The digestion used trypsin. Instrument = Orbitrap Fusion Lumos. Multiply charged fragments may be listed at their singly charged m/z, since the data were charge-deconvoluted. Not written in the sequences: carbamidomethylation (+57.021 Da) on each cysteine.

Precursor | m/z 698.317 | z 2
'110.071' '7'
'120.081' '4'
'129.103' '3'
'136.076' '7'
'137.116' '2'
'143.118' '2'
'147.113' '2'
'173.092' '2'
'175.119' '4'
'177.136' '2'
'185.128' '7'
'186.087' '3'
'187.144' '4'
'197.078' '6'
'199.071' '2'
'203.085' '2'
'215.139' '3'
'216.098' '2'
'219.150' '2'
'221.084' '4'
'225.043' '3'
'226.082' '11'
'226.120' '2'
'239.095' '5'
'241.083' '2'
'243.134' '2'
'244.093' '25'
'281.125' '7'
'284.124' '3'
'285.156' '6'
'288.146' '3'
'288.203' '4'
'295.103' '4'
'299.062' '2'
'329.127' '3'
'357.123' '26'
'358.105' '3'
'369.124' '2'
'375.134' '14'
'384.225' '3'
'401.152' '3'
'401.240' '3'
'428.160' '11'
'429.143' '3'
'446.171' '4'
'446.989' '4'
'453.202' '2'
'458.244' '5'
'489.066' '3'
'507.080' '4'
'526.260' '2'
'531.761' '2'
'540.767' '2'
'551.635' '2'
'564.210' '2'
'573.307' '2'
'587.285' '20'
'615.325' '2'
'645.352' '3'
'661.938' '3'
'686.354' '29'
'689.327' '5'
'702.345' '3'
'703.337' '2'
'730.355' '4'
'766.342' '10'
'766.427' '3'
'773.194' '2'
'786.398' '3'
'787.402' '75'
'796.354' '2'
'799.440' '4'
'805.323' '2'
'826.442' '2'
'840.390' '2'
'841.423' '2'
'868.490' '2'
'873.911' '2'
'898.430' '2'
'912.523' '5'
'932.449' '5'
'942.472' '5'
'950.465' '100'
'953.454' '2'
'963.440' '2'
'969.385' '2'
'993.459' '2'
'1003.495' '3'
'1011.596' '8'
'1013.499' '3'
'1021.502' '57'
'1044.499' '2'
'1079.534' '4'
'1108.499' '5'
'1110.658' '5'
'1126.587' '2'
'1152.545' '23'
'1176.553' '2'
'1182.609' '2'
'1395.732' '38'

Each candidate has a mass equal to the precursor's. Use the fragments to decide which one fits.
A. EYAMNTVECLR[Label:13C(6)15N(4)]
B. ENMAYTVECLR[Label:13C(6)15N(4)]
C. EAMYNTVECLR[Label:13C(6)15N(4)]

It's B: ENMAYTVECLR[Label:13C(6)15N(4)]. Matched b and y ions per candidate: 5 for A, 11 for B and 5 for C.

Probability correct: 0.99
Peaks accounted for:
y7 950.465
y6 787.402
y8 1021.502
y5 686.354
b3-H2O 357.123
b2 244.093
y9 1152.545
y4 587.285
b3 375.134
b4-H2O 428.160
b2-H2O 226.082
immonium Y 136.076
y1 185.128
y3 458.244
y7-H2O 932.449
b4 446.171
b4-NH3 429.143
b3-NH3 358.105
y8-H2O 1003.495
a2 216.098
internal MA 203.085